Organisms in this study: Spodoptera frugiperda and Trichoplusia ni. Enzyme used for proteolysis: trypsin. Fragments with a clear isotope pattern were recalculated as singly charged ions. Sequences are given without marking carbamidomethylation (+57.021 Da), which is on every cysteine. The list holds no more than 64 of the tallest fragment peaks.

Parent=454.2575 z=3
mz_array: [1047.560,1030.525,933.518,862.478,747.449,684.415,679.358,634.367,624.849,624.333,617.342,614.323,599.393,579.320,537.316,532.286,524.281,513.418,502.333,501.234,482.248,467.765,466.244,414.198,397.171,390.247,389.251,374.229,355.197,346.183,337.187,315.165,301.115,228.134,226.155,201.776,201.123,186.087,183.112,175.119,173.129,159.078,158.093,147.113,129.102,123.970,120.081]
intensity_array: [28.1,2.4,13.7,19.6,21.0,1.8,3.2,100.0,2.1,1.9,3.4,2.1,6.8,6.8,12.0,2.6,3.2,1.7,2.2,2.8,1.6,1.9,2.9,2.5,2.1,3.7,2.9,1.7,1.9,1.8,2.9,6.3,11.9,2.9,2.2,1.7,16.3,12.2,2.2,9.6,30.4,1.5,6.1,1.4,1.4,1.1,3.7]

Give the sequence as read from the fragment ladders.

The 3+ precursor at m/z 454.2575 corresponds to a neutral mass of 1359.751 Da.

The y series goes from the C-terminus, and its starting value is water plus a proton (19.018):
y1 175.119: +156.101 = R
y3 390.247: +215.128 = a gap that may be K + S (this step gives no order)
y4 537.316: +147.069 = F
y5 634.367: +97.051 = P
y6 747.449: +113.082 = L/I
y7 862.478: +115.029 = D
y8 933.518: +71.040 = A
y9 1047.560: +114.042 = N
MH+ - last y ion: 313.20 = a gap that this step does not resolve

Starting from a proton (1.007), the b series reads from the N-terminus:
b2 201.123: +200.116 = a gap that may be L/I + S, or T + V (this step gives no order)
b ion 614.323: +413.200 = a gap that this step does not resolve

Given the precursor mass, the b ion at 201.123 and the y ion at 1047.560 break bonds that are 113.08 apart: L/I

What the steps support is <gap 200.116>LNADLPF<gap 215.128>R; they leave the rest open. Read L as L or I.

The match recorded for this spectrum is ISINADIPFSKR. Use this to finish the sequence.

Gap 200.116 -> IS (200.116)
Gap 215.128 -> SK (215.127)
Calculated mass 1359.751 Da; observed 1359.751 Da.

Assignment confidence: firm, 99%
Interpreted peaks: 120.081 is imm. F; 158.093 is y1-NH3; 173.129 is a2; 175.119 is y1; 183.112 is b2-H2O; 186.087 is NA internal; 201.123 is b2; 228.134 is IN internal; 301.115 is NAD internal; 315.165 is SIN internal; 374.229 is y6++; 390.247 is y3; 414.198 is INAD internal; 524.281 is y9++; 537.316 is y4; 614.323 is b6; 617.342 is y5-NH3; 624.333 is y11++; 634.367 is y5; 747.449 is y6; 862.478 is y7; 933.518 is y8; 1030.525 is y9-NH3; 1047.560 is y9